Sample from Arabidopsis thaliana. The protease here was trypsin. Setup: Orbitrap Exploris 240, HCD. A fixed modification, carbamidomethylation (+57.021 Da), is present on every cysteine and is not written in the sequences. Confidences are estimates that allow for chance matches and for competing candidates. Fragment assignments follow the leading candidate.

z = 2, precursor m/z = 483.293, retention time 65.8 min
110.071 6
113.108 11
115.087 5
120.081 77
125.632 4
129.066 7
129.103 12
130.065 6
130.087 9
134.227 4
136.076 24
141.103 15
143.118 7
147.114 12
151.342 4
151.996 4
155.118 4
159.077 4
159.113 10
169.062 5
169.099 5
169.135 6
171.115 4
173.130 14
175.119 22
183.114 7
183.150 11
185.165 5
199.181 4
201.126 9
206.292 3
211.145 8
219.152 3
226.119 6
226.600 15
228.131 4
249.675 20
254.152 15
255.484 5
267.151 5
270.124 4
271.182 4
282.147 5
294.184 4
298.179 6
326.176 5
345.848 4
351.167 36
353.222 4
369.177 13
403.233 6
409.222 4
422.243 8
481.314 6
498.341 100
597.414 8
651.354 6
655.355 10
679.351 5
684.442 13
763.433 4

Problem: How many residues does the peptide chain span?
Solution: 9 residues long.

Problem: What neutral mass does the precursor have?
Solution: 964.571 Da; that is (m/z − 1.00728) times 2.

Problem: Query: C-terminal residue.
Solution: R (arginine).

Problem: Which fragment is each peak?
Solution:
| m/z | ion |
|---|---|
| 169.062 | b2 |
| 175.119 | y1 |
| 249.675 | y4(2+) |
| 254.152 | a3 |
| 271.182 | y2-17 |
| 282.147 | b3 |
| 351.167 | b4-18 |
| 369.177 | b4 |
| 481.314 | y4-17 |
| 498.341 | y4 |
| 597.414 | y5 |
| 684.442 | y6 |

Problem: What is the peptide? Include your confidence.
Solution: [-17.0265]-QGISVPILR [0.98]

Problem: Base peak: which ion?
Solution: m/z: 498.341 | Ion: y4 | Description: the last 4 residues (PILR), charge 1+

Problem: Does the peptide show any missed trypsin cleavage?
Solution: Count: 0.

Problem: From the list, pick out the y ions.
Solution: y1, y4, y5 and y6.